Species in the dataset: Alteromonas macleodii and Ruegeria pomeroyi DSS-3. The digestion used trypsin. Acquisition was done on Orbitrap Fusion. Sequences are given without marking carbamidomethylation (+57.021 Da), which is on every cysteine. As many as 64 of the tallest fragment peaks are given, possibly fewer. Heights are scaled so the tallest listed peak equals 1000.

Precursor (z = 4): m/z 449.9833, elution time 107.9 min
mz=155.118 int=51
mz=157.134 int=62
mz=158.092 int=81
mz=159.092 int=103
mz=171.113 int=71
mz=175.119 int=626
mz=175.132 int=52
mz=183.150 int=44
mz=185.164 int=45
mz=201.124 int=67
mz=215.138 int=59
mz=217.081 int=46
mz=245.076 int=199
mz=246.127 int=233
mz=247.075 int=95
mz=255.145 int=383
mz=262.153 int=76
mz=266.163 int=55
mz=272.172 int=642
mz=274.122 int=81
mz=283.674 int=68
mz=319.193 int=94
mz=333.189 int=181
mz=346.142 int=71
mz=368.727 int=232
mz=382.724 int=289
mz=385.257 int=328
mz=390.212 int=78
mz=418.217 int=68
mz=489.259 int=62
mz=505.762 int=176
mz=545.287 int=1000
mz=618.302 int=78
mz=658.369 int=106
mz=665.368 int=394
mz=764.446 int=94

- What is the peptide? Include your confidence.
  1) HKGSIAAVMDELCLPR, probability 0.99

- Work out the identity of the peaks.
  y1 175.119 | y2 272.172 | y3 385.257 | y4 545.287 | y5 658.369 | b2 266.163 | b5++ 262.153 | b7 665.368 | b7++ 333.189 | b8 764.446 | b8++ 382.724 | b10++ 505.762 | b12+++ 418.217 | y1-NH3 158.092 | y2-NH3 255.145 | b12-NH3++ 618.302 | AV internal 171.113 | SI internal 201.124 | DE-CO internal 217.081 | DE internal 245.076 | LC-CO internal 246.127 | MD internal 247.075 | LC internal 274.122 | VMD internal 346.142

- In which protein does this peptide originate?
  C4-dicarboxylate transport transcriptional regulatory protein DctD (dctD-1, Q5LS76, Ruegeria pomeroyi), residues 411 to 426.

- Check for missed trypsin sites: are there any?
  1 altogether: after K2.

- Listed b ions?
  b2, b5, b7, b8, b10 and b12.

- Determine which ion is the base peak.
  That peak, m/z 545.287, is y4: the last 4 residues (CLPR), charge 1+.